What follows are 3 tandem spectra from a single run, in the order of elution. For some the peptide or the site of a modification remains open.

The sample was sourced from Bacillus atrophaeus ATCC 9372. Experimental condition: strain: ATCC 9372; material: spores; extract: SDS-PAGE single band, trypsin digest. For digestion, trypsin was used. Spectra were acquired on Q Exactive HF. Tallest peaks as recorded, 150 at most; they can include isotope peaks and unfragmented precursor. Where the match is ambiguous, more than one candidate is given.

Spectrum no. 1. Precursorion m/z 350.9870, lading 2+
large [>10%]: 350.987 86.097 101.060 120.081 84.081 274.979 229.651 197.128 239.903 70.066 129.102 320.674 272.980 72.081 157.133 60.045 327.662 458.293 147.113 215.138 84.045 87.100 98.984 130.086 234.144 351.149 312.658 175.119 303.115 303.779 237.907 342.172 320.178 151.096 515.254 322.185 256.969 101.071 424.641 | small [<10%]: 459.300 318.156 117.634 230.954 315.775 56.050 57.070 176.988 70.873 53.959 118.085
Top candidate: no confident match

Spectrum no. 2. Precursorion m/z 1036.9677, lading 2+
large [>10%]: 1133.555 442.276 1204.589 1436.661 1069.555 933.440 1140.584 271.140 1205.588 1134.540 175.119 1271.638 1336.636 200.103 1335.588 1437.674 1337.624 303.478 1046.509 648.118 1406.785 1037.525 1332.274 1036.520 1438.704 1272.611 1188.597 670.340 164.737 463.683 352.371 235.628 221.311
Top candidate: unidentified

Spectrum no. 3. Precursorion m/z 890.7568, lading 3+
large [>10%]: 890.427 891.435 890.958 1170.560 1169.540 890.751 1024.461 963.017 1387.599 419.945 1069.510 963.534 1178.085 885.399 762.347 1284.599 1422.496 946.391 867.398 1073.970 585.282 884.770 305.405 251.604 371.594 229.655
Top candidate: unassigned